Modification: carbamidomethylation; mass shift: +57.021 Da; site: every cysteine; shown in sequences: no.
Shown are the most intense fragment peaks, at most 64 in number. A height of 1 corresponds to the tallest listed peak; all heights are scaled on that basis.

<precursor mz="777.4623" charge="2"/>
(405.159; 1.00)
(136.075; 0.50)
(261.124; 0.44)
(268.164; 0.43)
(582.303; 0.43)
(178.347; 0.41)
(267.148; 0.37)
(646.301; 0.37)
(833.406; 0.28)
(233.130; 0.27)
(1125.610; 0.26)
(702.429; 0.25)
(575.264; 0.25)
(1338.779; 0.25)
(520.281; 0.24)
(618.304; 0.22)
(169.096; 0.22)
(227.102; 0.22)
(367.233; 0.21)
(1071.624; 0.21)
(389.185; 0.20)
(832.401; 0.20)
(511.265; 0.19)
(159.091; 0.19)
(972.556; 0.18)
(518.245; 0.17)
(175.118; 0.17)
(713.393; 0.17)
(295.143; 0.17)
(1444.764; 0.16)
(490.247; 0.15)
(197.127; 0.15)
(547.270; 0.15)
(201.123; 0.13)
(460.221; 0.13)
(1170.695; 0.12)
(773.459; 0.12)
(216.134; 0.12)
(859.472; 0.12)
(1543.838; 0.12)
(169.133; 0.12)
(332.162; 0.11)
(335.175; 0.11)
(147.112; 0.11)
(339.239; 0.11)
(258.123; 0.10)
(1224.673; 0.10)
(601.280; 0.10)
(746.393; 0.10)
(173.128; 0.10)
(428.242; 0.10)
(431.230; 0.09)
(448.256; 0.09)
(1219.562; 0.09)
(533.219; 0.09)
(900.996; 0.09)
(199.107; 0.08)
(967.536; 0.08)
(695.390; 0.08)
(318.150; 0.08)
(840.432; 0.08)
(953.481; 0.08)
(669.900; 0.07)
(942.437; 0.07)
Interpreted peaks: y(1) 147.112, b(2)-NH3 199.107, b(2) 216.134, y(12)²⁺ 669.900, y(6) 746.393, y(7) 859.472, y(8) 972.556, y(9) 1071.624, y(10) 1170.695, y(12) 1338.779
Suggested sequence: SKPAVVILIDELEK
Est. probability: 0.90
PTMs: none; Elemental formula: C71H124N16O22; Error: +1.6 ppm
Probable co-eluting peptide: YPVAVTGVVGYVGTGHAPFVALR (3+), giving y(1) 175.118, b(2) 261.124, b(4) 431.230, y(6) 702.429, y(7) 773.459, y(11) 1125.610, y(12) 1224.673, y(14) 1444.764, y(15) 1543.838

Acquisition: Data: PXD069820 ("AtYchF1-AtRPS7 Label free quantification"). The sample originates from Arabidopsis thaliana. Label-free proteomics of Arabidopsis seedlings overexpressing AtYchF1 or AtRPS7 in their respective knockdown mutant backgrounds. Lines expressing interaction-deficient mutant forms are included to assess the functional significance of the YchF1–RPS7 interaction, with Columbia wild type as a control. Recorded for this sample: material: whole seedlings; time: 11 days old. Digest: trypsin. Measured on Orbitrap Fusion Lumos (HCD).